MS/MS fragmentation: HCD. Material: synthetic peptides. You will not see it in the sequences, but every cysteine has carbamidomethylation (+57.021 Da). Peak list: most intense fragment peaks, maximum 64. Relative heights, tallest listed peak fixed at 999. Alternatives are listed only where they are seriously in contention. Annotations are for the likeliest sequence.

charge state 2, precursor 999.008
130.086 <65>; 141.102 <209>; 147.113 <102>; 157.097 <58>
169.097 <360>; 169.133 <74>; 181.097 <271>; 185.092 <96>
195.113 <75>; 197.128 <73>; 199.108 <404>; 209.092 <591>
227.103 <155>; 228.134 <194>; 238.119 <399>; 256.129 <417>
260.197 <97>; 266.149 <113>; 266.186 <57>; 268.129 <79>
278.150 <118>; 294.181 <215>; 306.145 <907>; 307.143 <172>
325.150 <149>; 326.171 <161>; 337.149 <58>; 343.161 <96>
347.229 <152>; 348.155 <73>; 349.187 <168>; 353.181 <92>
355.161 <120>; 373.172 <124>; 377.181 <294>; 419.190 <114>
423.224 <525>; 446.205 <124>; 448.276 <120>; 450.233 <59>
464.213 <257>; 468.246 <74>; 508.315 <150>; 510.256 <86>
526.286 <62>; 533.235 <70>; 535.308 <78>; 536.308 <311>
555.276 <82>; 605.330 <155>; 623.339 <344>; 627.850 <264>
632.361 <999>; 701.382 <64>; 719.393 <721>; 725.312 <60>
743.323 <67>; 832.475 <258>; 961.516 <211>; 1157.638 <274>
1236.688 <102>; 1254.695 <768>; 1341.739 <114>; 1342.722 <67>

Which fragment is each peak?
m/z 632.36: y(6)
m/z 306.15: b(3)-18
m/z 1254.70: y(12)
m/z 719.39: y(7)
m/z 209.09: b(2)-18
m/z 423.22: internal PPVE
m/z 256.13: internal PAS
m/z 199.11: a(2)
m/z 238.12: internal PAS-18
m/z 169.10: internal PA
m/z 623.34: internal PPVEIS
m/z 536.31: internal PPVEI
m/z 377.18: b(4)-18
m/z 1157.64: y(11)
m/z 627.85: y(12)(2+)
m/z 832.48: y(8)
m/z 464.21: b(5)-18
m/z 294.18: internal PPV
m/z 961.52: y(9)
m/z 141.10: internal PA-28
m/z 326.17: internal PVE
m/z 227.10: b(2)
m/z 347.23: y(3)
m/z 373.17: internal SPST
m/z 448.28: y(4)
m/z 266.15: internal PPA
m/z 147.11: y(1)
m/z 1236.69: y(12)-18
m/z 260.20: y(2)
m/z 185.09: internal SP
m/z 343.16: internal PASS
m/z 353.18: internal PPAS
m/z 535.31: y(5)
m/z 195.11: internal PP
m/z 169.13: internal PV-28
m/z 197.13: internal PV
m/z 743.32: b(8)
m/z 130.09: y(1)-17
m/z 701.38: y(7)-18
m/z 526.29: internal PVEIS
m/z 725.31: b(8)-18
m/z 157.10: internal SP-28

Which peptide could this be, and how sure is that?
EPPASSSSPPVEISPSTSLK
ID confidence: 0.99
Close rivals: none

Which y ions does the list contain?
y1, y2, y3, y4, y5, y6, y7, y8, y9, y11 and y12.

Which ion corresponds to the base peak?
m/z 632.361 is identified as y(6), representing the last 6 residues (PSTSLK), charge 1+.

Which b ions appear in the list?
b2 and b8.

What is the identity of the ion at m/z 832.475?
The ion observed at m/z 832.475 is y(8). It represents the last 8 residues (ISPSTSLK), charge 1+.